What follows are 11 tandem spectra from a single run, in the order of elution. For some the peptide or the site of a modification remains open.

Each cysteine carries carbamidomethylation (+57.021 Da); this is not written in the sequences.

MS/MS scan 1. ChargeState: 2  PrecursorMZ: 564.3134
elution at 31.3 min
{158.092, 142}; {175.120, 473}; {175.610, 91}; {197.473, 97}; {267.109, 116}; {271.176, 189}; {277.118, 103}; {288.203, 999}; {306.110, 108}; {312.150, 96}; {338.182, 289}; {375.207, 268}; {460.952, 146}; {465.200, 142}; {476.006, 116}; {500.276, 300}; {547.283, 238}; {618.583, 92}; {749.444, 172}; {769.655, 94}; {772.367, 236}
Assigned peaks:
- 175.120: y1
- 288.203: y2
- 267.109: b2
- 158.092: y1-NH3
- 271.176: y2-NH3
- 277.118: internal-EF
Suggested sequence: HELIEFALR
How sure: 35%
Not ruled out: n/a

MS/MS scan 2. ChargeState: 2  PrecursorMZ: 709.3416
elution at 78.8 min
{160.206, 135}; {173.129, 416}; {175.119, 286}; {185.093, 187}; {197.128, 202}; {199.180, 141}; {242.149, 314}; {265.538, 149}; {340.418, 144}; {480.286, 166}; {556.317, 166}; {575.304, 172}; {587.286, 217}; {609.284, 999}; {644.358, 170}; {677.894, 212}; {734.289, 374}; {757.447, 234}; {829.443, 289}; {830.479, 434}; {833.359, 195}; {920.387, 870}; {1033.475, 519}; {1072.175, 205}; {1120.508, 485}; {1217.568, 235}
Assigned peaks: no assignments
Suggested sequence: none found

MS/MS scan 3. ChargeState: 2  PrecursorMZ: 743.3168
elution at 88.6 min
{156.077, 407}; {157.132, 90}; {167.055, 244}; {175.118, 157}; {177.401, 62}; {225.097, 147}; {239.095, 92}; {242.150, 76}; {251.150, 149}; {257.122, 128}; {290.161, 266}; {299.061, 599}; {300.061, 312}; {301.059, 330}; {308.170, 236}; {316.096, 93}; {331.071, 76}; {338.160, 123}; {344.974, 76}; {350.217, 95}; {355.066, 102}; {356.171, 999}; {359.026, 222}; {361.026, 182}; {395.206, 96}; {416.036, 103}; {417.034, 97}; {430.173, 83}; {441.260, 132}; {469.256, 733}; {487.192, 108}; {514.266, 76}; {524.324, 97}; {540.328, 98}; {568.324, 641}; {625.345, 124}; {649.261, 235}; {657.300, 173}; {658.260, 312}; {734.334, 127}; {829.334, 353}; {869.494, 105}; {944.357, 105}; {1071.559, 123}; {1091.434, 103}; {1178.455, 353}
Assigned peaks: no assignments
Suggested sequence: unidentified

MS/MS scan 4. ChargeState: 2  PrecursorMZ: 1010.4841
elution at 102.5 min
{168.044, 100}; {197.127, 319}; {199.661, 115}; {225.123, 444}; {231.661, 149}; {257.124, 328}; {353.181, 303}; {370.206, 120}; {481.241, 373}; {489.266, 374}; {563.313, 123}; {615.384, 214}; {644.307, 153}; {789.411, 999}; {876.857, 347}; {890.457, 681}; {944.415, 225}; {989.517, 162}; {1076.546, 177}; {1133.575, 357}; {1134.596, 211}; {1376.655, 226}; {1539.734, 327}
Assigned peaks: no assignments
Suggested sequence: unassigned

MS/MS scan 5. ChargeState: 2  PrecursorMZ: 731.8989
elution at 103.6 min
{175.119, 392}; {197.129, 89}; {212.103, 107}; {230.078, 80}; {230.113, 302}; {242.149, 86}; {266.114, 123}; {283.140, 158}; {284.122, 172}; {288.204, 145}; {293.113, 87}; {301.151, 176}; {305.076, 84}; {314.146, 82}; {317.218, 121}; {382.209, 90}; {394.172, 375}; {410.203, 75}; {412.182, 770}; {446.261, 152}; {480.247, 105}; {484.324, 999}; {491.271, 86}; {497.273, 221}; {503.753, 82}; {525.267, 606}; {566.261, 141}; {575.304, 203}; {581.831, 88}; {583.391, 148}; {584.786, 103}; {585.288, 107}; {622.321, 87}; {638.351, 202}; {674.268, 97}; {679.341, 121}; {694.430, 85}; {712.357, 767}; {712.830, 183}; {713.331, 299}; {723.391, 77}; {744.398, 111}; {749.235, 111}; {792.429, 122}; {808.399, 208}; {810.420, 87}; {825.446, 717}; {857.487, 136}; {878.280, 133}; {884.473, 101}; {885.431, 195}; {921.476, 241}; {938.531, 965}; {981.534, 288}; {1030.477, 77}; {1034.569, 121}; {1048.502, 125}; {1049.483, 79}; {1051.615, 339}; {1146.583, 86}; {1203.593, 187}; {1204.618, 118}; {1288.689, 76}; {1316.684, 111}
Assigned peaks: no assignments
Suggested sequence: unassigned

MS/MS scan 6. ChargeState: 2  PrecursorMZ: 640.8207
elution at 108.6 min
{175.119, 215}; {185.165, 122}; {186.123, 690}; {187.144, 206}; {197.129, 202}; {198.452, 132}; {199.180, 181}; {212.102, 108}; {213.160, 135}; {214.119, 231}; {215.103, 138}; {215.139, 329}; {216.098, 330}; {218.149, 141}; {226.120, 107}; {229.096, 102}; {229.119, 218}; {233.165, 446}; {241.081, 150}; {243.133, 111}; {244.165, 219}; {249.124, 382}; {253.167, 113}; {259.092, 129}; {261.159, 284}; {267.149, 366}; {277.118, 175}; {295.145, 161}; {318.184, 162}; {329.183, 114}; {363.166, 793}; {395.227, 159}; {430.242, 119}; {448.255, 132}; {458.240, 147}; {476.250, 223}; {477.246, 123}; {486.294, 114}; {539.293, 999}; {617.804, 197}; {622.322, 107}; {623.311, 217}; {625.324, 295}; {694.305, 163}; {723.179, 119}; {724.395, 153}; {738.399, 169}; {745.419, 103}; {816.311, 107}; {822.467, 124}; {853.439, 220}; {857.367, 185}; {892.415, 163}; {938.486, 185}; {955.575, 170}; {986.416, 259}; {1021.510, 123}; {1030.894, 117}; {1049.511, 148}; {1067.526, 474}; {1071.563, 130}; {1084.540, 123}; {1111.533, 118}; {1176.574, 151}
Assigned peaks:
- 395.227: y3
- 625.324: y5
- 738.399: y6
- 938.486: y8
- 1067.526: y9
- 214.119: b2
- 1049.511: y9-H2O
- 186.123: a2
Suggested sequence: NVEEALTETFK
How sure: 75%
Not ruled out: n/a

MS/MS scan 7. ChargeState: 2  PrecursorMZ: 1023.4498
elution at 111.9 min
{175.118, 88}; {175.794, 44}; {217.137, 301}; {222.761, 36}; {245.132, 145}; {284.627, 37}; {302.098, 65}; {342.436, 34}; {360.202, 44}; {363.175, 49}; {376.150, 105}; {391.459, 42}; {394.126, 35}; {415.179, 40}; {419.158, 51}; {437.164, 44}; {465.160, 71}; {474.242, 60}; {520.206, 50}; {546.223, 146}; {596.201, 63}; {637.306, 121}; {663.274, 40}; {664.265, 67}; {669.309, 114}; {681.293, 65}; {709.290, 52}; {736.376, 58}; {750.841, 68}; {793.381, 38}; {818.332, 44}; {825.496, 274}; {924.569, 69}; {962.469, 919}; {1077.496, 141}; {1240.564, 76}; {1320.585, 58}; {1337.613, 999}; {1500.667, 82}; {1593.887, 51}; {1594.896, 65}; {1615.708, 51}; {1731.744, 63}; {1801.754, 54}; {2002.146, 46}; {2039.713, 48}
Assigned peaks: no assignments
Suggested sequence: unidentified

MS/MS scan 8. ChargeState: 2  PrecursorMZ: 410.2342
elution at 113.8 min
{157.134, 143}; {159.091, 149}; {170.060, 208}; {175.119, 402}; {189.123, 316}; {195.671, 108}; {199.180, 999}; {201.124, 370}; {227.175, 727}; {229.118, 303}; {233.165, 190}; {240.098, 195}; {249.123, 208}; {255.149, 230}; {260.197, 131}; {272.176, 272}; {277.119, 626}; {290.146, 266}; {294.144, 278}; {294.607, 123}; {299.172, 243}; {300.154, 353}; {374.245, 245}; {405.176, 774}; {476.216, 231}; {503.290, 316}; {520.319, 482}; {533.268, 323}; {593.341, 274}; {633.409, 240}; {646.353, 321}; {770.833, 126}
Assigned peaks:
- 189.123: y2
- 227.175: b2
- 374.245: b3
- 503.290: b4
- 299.172: y3-H2O
- 300.154: y3-NH3
- 199.180: a2
- 405.176: internal-FEQ
- 476.216: internal-FEQA
Suggested sequence: LIFEQAV
How sure: 45%
Not ruled out: n/a

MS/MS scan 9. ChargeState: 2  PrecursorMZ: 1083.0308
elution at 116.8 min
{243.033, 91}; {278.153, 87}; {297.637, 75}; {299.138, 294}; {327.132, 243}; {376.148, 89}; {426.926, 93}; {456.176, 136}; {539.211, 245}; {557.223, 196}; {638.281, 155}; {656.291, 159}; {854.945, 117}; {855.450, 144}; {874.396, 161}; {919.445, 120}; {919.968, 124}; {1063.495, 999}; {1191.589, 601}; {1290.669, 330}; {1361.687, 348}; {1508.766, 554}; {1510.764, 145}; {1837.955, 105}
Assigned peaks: no assignments
Suggested sequence: unidentified
Part of the spectrum fits: YYETVFAVKPTLSEEEMK, 2+, precursor 1082.53. Ions: y2 278.153, b2 327.132, b3 456.176, b4 557.223, b5 656.291, b7 874.396, y9 1063.495, y10 1191.589, y11 1290.669, y13 1508.766

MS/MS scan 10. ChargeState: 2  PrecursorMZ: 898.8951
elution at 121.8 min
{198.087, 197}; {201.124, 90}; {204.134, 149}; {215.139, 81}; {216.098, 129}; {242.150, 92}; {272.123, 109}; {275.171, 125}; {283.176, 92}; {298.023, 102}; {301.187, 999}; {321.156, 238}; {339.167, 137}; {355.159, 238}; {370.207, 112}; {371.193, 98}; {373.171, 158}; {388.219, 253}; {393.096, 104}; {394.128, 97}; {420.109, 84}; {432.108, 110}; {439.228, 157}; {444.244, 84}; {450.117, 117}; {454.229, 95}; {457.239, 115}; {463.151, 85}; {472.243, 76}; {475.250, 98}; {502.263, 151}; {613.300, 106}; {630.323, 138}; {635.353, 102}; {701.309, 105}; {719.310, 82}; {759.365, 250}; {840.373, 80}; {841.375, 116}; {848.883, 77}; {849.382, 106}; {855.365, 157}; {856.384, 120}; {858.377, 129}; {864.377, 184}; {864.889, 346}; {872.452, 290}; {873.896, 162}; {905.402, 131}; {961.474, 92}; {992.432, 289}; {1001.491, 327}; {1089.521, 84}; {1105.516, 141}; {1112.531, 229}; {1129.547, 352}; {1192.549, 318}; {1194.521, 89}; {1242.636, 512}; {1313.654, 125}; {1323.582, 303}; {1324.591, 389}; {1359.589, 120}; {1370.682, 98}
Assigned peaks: no assignments
Suggested sequence: unknown

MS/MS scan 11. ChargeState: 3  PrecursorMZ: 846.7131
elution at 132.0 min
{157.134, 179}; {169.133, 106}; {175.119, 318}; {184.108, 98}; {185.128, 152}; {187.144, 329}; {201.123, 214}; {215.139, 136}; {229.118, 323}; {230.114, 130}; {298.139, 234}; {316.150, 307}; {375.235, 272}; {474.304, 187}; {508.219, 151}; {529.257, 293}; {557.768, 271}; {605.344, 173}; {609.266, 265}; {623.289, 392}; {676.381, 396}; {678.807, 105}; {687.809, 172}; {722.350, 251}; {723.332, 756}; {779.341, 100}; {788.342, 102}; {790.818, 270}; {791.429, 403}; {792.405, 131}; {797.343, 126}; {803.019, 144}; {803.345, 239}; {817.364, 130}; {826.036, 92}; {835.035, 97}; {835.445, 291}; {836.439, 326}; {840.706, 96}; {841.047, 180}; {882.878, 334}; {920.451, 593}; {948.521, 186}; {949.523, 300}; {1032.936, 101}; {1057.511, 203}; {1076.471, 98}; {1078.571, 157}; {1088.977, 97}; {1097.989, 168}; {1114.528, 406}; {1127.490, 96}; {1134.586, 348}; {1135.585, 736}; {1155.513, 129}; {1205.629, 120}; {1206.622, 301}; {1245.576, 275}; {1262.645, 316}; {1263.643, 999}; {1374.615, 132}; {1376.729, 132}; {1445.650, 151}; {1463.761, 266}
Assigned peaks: no assignments
Suggested sequence: no peptide assigned

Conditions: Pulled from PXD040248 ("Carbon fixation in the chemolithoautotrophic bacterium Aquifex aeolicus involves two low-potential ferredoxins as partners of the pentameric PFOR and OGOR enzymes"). Organism of origin: Aquifex aeolicus. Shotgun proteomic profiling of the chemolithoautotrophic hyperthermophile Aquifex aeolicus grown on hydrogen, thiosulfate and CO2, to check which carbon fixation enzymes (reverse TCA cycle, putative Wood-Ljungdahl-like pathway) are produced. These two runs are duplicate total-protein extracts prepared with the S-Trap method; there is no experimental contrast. Sample details: strain: VF5; material: cells; medium: SME mineral medium with thiosulfate under H2/CO2; time: late exponential phase; extract: total protein extract (5% SDS), S-Trap digestion. Proteolysis: trypsin. Mass spectrometer Q Exactive, fragmentation HCD.